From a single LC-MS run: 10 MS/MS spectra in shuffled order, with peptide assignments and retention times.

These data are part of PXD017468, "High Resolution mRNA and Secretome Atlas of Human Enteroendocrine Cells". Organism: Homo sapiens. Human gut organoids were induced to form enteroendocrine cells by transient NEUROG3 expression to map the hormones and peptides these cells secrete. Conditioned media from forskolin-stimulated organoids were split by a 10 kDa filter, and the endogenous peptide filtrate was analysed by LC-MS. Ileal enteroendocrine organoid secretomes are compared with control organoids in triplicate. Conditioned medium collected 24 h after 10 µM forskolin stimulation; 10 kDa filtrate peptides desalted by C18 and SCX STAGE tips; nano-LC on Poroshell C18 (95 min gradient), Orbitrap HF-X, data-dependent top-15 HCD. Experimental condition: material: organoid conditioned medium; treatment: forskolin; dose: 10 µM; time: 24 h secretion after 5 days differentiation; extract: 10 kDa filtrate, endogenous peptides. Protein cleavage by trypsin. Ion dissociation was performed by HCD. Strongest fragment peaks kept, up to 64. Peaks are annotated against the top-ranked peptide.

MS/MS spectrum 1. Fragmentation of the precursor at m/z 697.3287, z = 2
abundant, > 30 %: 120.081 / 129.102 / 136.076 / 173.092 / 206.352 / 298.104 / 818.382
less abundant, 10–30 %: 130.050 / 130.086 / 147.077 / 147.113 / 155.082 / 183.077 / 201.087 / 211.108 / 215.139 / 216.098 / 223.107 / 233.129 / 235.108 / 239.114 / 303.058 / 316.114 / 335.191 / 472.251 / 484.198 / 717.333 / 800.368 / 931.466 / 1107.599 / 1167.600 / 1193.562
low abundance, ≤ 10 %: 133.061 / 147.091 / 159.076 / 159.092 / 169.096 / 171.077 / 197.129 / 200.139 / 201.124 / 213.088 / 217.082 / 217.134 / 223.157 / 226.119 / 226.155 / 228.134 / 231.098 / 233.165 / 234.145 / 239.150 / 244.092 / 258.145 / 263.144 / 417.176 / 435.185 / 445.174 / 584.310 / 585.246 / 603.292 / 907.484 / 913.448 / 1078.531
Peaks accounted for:
147.113 y1 +K
234.145 y2 +S
335.191 y3 +T
472.251 y4 +H
603.292 y5 +M
717.333 y6 +N
818.382 y7 +T
931.466 y8 +L
1078.531 y9 +F
1193.562 y10 +D
201.087 b2 +EA
316.114 b3 +D
129.102 y1-H2O
130.086 y1-NH3
800.368 y7-H2O
913.448 y8-H2O
183.077 b2-H2O
298.104 b3-H2O
445.174 b4-H2O
173.092 a2
197.129 internal-LT-H2O
215.139 internal-LT
216.098 internal-TN
239.114 internal-HT
484.198 internal-TNMH
120.081 imm F
Peptide call: EADFLTNMHTSK (confidence 99%)
Recorded at 37.0 min

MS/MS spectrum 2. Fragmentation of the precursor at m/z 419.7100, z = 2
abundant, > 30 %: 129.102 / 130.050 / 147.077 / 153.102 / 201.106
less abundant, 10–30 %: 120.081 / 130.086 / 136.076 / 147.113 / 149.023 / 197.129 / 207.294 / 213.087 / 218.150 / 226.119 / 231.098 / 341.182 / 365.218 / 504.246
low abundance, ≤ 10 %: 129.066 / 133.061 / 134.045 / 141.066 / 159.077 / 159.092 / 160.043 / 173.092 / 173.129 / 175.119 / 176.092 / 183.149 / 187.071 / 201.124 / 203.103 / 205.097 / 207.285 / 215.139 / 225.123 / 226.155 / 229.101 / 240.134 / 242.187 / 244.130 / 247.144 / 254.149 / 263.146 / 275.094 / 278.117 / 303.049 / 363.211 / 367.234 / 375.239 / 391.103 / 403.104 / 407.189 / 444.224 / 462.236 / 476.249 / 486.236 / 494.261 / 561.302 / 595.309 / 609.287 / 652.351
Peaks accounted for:
147.077 y1 +Q
278.117 y2 +M
652.351 y5 +KFV
187.071 b2 +GE
462.236 b4 +KF
561.302 b5 +V
129.066 y1-H2O
130.050 y1-NH3
444.224 b4-H2O
159.077 a2
375.239 internal-KFV
120.081 imm F
Peptide call: GEKFVMQ (confidence 95%)
Recorded at 29.7 min

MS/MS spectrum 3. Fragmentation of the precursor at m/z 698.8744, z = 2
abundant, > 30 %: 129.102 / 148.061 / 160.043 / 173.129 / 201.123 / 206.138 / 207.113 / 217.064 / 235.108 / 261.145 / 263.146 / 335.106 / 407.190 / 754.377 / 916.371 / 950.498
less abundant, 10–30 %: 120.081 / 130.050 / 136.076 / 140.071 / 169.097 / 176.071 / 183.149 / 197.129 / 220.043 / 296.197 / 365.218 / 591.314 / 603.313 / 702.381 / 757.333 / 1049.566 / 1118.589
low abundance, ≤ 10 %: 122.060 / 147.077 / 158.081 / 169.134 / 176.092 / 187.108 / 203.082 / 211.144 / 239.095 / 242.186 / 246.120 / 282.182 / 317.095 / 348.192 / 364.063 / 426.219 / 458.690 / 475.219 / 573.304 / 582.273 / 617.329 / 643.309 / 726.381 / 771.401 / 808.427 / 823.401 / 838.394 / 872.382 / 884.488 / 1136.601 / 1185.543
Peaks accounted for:
148.061 y1 +E
261.145 y2 +I
235.108 b2 +SF
348.192 b3 +I
591.314 b5 +KD
754.377 b6 +Y
426.219 b7++ +P
950.498 b8 +V
1049.566 b9 +V
1136.601 b10 +S
130.050 y1-H2O
573.304 b5-H2O
1118.589 b10-H2O
207.113 a2
726.381 a6
296.197 internal-PVV
407.190 internal-KDY
475.219 internal-DYPV
120.081 imm F
136.076 imm Y
Peptide call: SFIKDYPVVSIE (confidence 99%)
Recorded at 53.4 min

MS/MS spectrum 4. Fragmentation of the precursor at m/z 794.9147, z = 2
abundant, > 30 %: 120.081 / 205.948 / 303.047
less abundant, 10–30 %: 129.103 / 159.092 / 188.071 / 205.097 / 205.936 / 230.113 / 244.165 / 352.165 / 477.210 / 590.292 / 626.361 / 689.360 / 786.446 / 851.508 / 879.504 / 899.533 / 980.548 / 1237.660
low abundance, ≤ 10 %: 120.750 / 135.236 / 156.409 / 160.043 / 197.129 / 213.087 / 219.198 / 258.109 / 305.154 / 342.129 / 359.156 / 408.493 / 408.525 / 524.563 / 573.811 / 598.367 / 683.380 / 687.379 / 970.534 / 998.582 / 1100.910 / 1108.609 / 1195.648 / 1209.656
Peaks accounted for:
205.097 y1 +W
352.165 y2 +F
626.361 b5
683.380 b6 +G
879.504 b8 +PV
980.548 b9 +T
1108.609 b10 +Q
1237.660 b11 +E
598.367 a5
851.508 a8
1209.656 a11
359.156 internal-TQE
120.081 imm F
159.092 imm W
Peptide call: VREQLGPVTQEFW (confidence 99%)
Recorded at 58.7 min

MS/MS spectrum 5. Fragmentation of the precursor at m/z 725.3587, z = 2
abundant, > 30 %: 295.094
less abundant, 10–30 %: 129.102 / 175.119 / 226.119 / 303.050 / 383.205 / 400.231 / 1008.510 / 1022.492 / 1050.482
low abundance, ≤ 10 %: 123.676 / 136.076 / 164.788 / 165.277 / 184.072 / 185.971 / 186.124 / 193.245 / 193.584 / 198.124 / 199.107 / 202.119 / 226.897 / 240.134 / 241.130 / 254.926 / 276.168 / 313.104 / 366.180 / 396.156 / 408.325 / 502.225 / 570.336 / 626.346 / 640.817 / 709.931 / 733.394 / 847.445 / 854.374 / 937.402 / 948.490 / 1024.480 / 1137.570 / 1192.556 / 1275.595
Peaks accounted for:
175.119 y1 +R
400.231 y3 +PQ
570.336 y5 +GI
733.394 y6 +Y
847.445 y7 +N
948.490 y8 +T
1192.556 y10 +DE
502.225 b4
937.402 b8
1050.482 b9 +I
1275.595 b11 +PQ
383.205 y3-NH3
241.130 b2-NH3
1022.492 a9
136.076 imm Y
Peptide call: TRDETNYGIPQR (confidence 99%)
Recorded at 24.3 min

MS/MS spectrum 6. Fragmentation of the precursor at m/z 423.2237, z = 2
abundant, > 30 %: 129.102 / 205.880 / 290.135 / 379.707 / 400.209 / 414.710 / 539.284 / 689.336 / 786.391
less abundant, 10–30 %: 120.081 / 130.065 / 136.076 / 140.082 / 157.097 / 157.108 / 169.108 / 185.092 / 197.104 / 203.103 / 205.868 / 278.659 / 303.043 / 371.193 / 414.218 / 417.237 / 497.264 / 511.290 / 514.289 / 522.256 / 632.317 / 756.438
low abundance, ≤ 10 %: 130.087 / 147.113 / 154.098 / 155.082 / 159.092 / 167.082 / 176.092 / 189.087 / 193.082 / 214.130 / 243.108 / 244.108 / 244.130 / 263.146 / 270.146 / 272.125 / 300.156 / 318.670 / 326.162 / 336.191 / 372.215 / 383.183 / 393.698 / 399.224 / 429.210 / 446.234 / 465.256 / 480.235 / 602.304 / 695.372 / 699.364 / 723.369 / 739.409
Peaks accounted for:
193.082 y2 +SS
290.135 y3 +P
446.234 y4 +R
632.317 y5 +W
689.336 y6 +G
214.130 b2 +RG
400.209 b3 +W
278.659 b4++ +R
272.125 y3-H2O
429.210 y4-NH3
197.104 b2-NH3
383.183 b3-NH3
539.284 b4-NH3
270.146 b4-NH3++
318.670 b5-NH3++
723.369 b6-NH3
372.215 a3
414.218 p-H2O++
414.710 p-NH3++
497.264 internal-GWRP
159.092 imm W
Peptide call: RGWRPSS (confidence 98%)
Recorded at 19.3 min

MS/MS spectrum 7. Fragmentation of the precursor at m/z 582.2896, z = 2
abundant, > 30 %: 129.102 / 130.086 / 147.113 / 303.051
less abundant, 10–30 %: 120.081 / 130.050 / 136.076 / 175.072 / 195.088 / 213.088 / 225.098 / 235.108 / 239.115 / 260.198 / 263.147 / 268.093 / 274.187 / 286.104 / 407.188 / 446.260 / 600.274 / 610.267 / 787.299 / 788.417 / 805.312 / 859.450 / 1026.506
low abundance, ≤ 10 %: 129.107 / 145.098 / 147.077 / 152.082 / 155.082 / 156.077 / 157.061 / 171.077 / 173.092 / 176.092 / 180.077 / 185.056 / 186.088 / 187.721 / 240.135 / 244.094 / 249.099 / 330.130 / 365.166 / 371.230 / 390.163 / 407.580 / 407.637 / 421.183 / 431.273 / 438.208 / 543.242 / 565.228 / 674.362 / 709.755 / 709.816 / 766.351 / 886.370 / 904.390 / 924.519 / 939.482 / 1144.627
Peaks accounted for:
147.113 y1 +K
260.198 y2 +L
939.482 y9
1026.506 y10 +S
225.098 b2 +HS
805.312 b8
904.390 b9 +V
129.102 y1-H2O
130.086 y1-NH3
787.299 b8-H2O
886.370 b9-H2O
371.230 internal-SAVL
136.076 imm Y
Peptide call: HSGYSDSAVLK (confidence 99%)
Recorded at 22.2 min

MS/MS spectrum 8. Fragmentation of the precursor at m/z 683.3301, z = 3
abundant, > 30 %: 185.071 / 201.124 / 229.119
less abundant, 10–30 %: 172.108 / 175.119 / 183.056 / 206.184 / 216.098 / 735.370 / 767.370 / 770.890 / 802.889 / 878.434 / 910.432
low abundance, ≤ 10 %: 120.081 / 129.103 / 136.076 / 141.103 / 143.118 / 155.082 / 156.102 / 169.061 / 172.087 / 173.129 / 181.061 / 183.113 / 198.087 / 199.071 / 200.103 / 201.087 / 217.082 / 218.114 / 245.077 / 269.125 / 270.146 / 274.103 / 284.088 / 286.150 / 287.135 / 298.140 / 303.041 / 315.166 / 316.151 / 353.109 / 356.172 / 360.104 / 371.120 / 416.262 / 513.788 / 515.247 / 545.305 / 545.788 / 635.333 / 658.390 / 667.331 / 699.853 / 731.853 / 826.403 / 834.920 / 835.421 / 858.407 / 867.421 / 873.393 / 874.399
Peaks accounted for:
175.119 y1 +R
416.262 y3 +LQ
545.305 y4 +E
658.390 y5 +L
545.788 y8++ +EM(ox)R
667.331 y10++ +QD
731.853 y11++ +E
767.370 y12++ +A
802.889 y13++ +A
910.432 y15++ +SQ
229.119 b2 +DL
316.151 b3 +S
515.247 b5 +QA
286.150 y2-NH3
513.788 y8-CH4SO++
635.333 y10-CH4SO++
699.853 y11-CH4SO++
735.370 y12-CH4SO++
770.890 y13-CH4SO++
858.407 y14-NH3++
878.434 y15-CH4SO++
298.140 b3-H2O
201.124 a2
172.108 internal-QA-CO
198.087 internal-SQ-H2O
200.103 internal-QA
201.087 internal-AE
216.098 internal-SQ
217.082 internal-DE-CO
245.077 internal-DE
269.125 internal-SQA-H2O
287.135 internal-SQA
Peptide call: DLSQAAEQDEM(ox)RLELQR (confidence 99%)
Recorded at 43.9 min

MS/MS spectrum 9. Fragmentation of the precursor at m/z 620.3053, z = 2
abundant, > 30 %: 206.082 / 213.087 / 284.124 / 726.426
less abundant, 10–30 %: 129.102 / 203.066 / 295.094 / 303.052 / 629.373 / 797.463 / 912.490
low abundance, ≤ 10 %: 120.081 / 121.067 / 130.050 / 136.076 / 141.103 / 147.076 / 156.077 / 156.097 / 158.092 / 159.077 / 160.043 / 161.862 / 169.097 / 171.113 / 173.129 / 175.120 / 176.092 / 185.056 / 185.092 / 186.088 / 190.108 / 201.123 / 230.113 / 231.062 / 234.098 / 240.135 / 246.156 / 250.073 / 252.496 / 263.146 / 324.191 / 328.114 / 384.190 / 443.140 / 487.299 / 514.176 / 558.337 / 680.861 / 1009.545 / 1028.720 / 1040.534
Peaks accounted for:
175.120 y1 +R
246.156 y2 +A
487.299 y4 +QL
558.337 y5 +A
629.373 y6 +A
726.426 y7 +P
797.463 y8 +A
912.490 y9 +D
1009.545 y10 +P
231.062 b2 +DD
328.114 b3 +P
443.140 b4 +D
514.176 b5 +A
158.092 y1-NH3
203.066 a2
240.135 internal-APA
284.124 internal-PDA
Peptide call: DDPDAPAAQLAR (confidence 99%)
Recorded at 26.6 min

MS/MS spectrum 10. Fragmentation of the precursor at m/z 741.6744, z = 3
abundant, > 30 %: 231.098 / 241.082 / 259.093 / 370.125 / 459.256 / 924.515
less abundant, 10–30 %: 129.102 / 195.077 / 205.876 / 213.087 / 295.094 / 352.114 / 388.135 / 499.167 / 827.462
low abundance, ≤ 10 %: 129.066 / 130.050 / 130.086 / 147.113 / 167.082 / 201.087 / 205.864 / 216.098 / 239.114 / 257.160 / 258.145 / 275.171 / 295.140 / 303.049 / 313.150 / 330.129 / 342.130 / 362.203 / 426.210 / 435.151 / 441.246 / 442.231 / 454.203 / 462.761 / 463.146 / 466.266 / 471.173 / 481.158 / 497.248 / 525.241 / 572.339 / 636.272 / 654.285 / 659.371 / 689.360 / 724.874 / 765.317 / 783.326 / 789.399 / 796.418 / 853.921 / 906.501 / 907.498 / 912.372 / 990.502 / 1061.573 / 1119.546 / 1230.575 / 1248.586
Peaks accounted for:
147.113 y1 +K
275.171 y2 +Q
362.203 y3 +S
459.256 y4 +P
572.339 y5 +L
659.371 y6 +S
827.462 y8 +PA
924.515 y9 +P
462.761 y9++
1061.573 y10 +H
689.360 y13++ +TNT
724.874 y14++ +A
789.399 y15++ +E
853.921 y16++ +E
259.093 b2 +EE
388.135 b3 +E
129.102 y1-H2O
130.086 y1-NH3
257.160 y2-H2O
258.145 y2-NH3
441.246 y4-H2O
442.231 y4-NH3
906.501 y9-H2O
241.082 b2-H2O
370.125 b3-H2O
499.167 b4-H2O
231.098 a2
201.087 internal-EA
216.098 internal-TN
239.114 internal-TH
295.140 internal-PSQ-H2O
313.150 internal-PSQ
330.129 internal-EEA
454.203 internal-TNTH
466.266 internal-PPASL
907.498 y9-H2O M+1
Peptide call: EEEEEEATNTHPPASLPSQK (confidence 99%)
Recorded at 24.0 min